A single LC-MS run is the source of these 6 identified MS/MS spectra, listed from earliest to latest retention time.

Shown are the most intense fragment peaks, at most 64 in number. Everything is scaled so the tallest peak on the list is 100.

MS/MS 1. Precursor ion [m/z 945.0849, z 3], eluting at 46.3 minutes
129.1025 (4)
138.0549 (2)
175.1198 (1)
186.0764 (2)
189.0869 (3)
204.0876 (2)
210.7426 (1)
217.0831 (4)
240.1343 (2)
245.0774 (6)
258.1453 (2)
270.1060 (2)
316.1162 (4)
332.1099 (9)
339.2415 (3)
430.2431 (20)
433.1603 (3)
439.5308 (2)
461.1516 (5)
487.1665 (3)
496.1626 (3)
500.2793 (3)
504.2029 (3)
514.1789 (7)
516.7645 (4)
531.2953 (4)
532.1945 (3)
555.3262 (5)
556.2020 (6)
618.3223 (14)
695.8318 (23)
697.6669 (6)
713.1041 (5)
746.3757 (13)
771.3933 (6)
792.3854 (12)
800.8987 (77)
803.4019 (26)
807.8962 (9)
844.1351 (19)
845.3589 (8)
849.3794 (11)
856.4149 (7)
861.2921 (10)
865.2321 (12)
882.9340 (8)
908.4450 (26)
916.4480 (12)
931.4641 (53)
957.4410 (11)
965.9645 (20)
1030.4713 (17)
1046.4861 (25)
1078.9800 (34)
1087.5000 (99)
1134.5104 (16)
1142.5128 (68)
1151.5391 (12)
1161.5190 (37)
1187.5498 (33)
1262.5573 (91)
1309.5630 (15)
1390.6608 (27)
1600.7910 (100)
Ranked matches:
- SEDEAQNEDSQPLKTDDQGQSTPASR - 99%
Order not shown by the fragments: S1-E2, S10-Q11, P12-L13, P23-S25
Peak identities: {"y1": 175.1198, "a2": 189.0869, "b2": 217.0831, "internal ED": 245.0774, "internal DEA": 316.1162, "b3": 332.1099, "internal PLK": 339.2415, "y4": 430.2431, "a4": 433.1603, "b4": 461.1516, "b5-H2O": 514.1789, "y5": 531.2953, "b5": 532.1945, "y6": 618.3223, "y13^2": 695.8318, "y7": 746.3757, "y15-NH3^2": 792.3854, "y15^2": 800.8987, "y8": 803.4019, "y16-NH3^2": 856.4149, "y17^2": 908.4450, "y9": 931.4641, "y18-NH3^2": 957.4410, "y18^2": 965.9645, "y19^2": 1030.4713, "y10": 1046.4861, "y20-NH3^2": 1078.9800, "y20^2": 1087.5000, "y21-H2O^2": 1142.5128, "y21^2": 1151.5391, "y11": 1161.5190, "y12": 1262.5573, "y13": 1390.6608, "y15": 1600.7910}

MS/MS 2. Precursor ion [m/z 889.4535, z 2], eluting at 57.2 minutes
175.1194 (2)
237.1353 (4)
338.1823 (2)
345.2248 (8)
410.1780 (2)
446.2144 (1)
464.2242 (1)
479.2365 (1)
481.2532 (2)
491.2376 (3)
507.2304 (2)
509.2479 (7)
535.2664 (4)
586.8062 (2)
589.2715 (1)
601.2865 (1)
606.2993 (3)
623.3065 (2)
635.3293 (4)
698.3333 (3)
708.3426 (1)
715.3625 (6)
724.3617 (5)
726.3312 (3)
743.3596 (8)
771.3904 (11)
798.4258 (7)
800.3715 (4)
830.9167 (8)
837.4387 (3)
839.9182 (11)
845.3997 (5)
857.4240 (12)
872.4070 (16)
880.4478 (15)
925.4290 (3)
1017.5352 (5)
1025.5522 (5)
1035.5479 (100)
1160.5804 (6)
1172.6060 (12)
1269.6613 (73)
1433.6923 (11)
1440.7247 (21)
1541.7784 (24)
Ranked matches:
- VHTGNPHPTLTYDIGR - 99%
Order not shown by the fragments: G4-N5, P8-L10, T11-D13, I14-G15
Peak identities: {"y1": 175.1194, "b2": 237.1353, "b3": 338.1823, "y3": 345.2248, "internal HTGN": 410.1780, "internal NPHP": 446.2144, "a5": 481.2532, "b5-H2O": 491.2376, "b5": 509.2479, "y10^2": 586.8062, "b6-NH3": 589.2715, "b6": 606.2993, "y11^2": 635.3293, "b13-H2O^2": 708.3426, "a7": 715.3625, "y6": 724.3617, "b7-NH3": 726.3312, "b7": 743.3596, "y14^2": 771.3904, "y15-H2O^2": 830.9167, "y15^2": 839.9182, "precursor-H2O^2": 880.4478, "y9-H2O": 1017.5352, "y9": 1035.5479, "y10": 1172.6060, "y11": 1269.6613, "b13": 1433.6923, "y13": 1440.7247, "y14": 1541.7784}

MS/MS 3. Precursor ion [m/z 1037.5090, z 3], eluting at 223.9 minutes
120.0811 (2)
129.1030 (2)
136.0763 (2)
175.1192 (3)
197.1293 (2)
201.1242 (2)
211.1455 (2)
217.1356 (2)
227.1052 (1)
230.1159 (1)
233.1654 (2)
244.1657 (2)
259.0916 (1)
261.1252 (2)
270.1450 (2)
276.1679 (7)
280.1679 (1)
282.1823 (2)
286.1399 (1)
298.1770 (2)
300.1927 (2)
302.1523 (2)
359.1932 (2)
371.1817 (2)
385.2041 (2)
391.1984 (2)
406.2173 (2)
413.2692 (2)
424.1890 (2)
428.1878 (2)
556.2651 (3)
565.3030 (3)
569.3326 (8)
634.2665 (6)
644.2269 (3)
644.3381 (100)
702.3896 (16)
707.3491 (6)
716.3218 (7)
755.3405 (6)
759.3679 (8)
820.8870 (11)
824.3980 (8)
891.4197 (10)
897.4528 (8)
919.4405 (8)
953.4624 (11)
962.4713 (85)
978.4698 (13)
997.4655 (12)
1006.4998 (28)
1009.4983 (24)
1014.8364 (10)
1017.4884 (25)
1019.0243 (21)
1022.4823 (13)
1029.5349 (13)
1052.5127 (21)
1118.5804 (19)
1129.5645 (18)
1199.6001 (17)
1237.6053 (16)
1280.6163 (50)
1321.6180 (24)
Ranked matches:
- SSSDEPLSSLALPSVSQTSLDHLDPGVDTR - 90%
Order not shown by the fragments: S1-L7, S8-A11, P13-V15, S16-S19, L20-D21, H22-L23, P25-V27
Peak identities: {"y1": 175.1192, "internal LS": 201.1242, "internal PL": 211.1455, "internal EP": 227.1052, "internal QT": 230.1159, "y2": 276.1679, "internal PLS-H2O": 280.1679, "internal ALP": 282.1823, "internal PLS": 298.1770, "internal SSLA": 359.1932, "y7-H2O^2": 371.1817, "y3": 391.1984, "internal PLSSLA": 569.3326, "y6": 644.3381, "b7": 716.3218, "y7": 759.3679, "y15^2": 820.8870, "y18-H2O^2": 953.4624, "y18^2": 962.4713, "y9": 1009.4983, "y19^2": 1019.0243, "y11": 1237.6053}

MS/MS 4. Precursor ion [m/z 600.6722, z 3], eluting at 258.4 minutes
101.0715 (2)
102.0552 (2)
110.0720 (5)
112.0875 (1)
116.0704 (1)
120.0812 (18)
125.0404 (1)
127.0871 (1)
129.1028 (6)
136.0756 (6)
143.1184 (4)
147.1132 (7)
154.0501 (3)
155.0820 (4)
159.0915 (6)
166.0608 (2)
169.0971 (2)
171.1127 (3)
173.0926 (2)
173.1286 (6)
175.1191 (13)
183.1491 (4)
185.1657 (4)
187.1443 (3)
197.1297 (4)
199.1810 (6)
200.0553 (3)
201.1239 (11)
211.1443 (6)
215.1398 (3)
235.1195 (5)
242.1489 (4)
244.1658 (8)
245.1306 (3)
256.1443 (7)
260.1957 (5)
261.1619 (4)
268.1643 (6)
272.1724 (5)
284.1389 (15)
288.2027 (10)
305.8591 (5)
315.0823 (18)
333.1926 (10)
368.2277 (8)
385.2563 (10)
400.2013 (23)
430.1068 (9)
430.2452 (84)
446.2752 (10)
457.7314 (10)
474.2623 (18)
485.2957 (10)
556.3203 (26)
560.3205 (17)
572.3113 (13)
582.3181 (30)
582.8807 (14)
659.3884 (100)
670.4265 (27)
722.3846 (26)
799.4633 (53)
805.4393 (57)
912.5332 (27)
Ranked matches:
- SLQPDTFVLEATLPIR - 90%
Order not shown by the fragments: S1-L2, Q3-L9, A11-L13
Peak identities: {"imm. Q": 101.0715, "imm. E": 102.0552, "imm. R-NH3": 112.0875, "imm. F": 120.0812, "a2": 173.1286, "y1": 175.1191, "b2": 201.1239, "y2": 288.2027, "y3-NH3": 368.2277, "y3": 385.2563, "y6": 670.4265, "y7": 799.4633}

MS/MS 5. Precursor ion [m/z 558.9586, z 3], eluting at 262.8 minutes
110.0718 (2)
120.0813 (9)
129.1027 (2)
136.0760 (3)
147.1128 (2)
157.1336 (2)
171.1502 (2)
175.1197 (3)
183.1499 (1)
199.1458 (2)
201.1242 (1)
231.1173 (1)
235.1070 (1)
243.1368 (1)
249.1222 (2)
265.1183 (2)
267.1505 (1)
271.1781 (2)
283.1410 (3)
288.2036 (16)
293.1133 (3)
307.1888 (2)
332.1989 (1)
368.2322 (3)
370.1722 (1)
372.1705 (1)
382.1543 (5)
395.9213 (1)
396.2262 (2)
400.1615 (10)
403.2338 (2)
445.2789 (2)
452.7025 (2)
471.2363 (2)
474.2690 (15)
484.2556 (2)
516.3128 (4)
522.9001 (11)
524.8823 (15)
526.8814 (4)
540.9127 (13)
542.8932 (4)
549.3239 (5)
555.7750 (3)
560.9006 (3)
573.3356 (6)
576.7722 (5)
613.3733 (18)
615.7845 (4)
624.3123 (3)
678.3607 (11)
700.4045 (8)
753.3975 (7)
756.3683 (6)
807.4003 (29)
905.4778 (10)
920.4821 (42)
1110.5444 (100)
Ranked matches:
- ALYEFFGFSPANIAK - 90%
Order not shown by the fragments: A1-F5, F6-F8, N12-A14
Peak identities: {"imm. F": 120.0813, "y1-H2O": 129.1027, "imm. Y": 136.0760, "y1": 147.1128, "a2": 157.1336, "y2-NH3": 201.1242, "y6^2": 307.1888, "y4": 445.2789, "y5": 516.3128, "y6": 613.3733, "b5": 624.3123, "y7": 700.4045}
Probably co-isolated: DFHPLVGRDDLEDFVADLR/4 at m/z 558.03, with y1 175.1197, y2 288.2036, b3 400.1615, y3 403.2338, y4 474.2690, y5 573.3356

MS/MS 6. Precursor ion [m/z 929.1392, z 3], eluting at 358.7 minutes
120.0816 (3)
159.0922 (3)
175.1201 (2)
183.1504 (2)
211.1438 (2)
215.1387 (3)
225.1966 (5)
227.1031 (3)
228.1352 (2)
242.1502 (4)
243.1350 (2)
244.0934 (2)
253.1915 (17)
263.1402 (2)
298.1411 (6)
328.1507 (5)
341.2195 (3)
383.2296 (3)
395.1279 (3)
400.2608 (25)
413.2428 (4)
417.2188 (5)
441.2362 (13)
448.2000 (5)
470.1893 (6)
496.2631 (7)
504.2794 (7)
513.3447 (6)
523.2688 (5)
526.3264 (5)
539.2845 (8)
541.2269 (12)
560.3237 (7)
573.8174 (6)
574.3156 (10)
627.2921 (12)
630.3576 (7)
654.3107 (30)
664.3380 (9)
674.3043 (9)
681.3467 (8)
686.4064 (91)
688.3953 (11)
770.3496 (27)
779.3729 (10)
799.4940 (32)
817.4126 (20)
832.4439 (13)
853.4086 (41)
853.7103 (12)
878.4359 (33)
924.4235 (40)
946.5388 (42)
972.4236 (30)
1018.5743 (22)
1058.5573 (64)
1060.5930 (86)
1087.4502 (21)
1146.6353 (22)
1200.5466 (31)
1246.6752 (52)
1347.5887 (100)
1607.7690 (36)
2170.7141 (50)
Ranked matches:
- AGDPEALQAALENQMWNFLPTEIVK - 90%
Order not shown by the fragments: A1-D3, P4-E5, Q8-A9, A10-M15, W16-F18, P20-K25
Peak identities: {"imm. F": 120.0816, "imm. W": 159.0922, "b3": 244.0934, "internal PEA": 298.1411, "internal PTE": 328.1507, "internal LPTE": 441.2362, "internal WNF": 448.2000, "b5": 470.1893, "internal PEALQ": 539.2845, "b6": 541.2269, "b7": 654.3107, "y6": 686.4064, "y7": 799.4940, "b9": 853.4086, "y10": 1246.6752}

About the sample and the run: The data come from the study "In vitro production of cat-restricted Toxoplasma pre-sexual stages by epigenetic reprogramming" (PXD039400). Species listed for the study: Homo sapiens and Toxoplasma gondii RH. Recorded for this sample: strain: RH AP2XII-1 mAID / AP2XI-2 mAID; material: infected human foreskin fibroblast cells; genotype: AP2XII-1 and AP2XI-2 conditional double knockdown (auxin-inducible degron); treatment: indole-3-acetic acid (AP2 depletion); time: 48 h; medium: DMEM with 10% fetal bovine serum. Proteins were digested with trypsin. Mass spectrometer: Q Exactive HF.